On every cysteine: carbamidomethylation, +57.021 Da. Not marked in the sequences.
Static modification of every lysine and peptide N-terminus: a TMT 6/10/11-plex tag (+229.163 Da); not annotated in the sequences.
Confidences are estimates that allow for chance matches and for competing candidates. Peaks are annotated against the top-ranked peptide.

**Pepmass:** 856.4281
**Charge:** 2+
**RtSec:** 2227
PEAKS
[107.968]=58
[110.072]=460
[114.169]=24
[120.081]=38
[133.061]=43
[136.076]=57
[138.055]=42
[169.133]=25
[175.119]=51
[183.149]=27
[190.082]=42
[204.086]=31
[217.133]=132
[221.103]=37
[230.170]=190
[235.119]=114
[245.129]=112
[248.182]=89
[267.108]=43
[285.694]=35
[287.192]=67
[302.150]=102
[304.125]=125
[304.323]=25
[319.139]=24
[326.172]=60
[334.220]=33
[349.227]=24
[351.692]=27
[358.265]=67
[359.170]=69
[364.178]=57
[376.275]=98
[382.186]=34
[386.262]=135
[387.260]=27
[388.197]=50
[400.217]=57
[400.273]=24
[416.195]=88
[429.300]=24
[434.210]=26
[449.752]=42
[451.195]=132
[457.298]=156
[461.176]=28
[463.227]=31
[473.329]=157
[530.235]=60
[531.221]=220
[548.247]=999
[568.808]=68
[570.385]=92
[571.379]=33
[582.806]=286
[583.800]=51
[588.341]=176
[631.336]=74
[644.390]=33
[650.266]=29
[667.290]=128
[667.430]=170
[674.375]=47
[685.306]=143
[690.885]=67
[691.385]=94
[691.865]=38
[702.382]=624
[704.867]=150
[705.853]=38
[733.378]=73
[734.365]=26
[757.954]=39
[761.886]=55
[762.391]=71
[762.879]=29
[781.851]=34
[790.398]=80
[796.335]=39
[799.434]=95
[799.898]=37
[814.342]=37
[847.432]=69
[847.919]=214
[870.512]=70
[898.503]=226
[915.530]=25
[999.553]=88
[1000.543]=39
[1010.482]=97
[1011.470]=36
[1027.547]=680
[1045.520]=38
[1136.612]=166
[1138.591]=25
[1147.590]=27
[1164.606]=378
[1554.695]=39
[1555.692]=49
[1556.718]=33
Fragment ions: 110.07 -> immonium H, 120.08 -> immonium F, 133.06 -> y1, 190.08 -> y2, 217.13 -> internal-PF-CO, 230.17 -> whole tag, 235.12 -> internal-HP, 245.13 -> internal-PF, 267.11 -> internal-EH, 287.19 -> b1, 302.15 -> internal-PFG, 304.13 -> y4, 319.14 -> internal-FGGG, 326.17 -> internal-PVE, 358.27 -> a2, 359.17 -> internal-PFGG, 382.19 -> internal-HPF, 386.26 -> b2, 416.20 -> internal-VAMN, 429.30 -> a3, 451.20 -> y5, 457.30 -> b3, 531.22 -> y6-NH3, 548.25 -> y6, 582.81 -> b9++, 588.34 -> b4, 631.34 -> b10++, 685.31 -> y7, 702.38 -> b5, 704.87 -> b11++, 733.38 -> b12++, 761.89 -> b13++, 762.39 -> b13++ 13C, 790.40 -> b14++, 796.34 -> y8-H2O, 799.43 -> b6, 814.34 -> y8, 847.92 -> p-NH3++, 870.51 -> a7, 898.50 -> b7, 999.55 -> a8, 1027.55 -> b8, 1136.61 -> a9, 1164.61 -> b9
Assignment: GVAMNPVEHPFGGGN (confident)
Mods: only the fixed ones
Formula: C72[13C]4H115N20[15N]O22S
Calculated mass: 1710.8351 Da
Precursor mass error: +3.8 ppm
Share of listed intensity explained: 72%
Cleavages seen: 14 of 14
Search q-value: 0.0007
Neutral mass: 1710.842 Da
Specificity: one end was not made by the enzyme
Residues whose order the peaks leave open: none

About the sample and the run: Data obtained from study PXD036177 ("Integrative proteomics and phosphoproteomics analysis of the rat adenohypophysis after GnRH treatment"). Biological source: Rattus norvegicus. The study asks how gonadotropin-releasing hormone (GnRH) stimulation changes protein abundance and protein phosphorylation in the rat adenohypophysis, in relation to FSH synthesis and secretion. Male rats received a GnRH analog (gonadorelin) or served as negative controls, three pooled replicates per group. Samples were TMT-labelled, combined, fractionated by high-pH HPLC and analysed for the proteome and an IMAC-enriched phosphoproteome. Conditions of this sample: material: adenohypophysis; multiplexed conditions: negative control and GnRH (gonadorelin) treated. The enzyme used for digestion was trypsin. Measured on Q Exactive HF (HCD).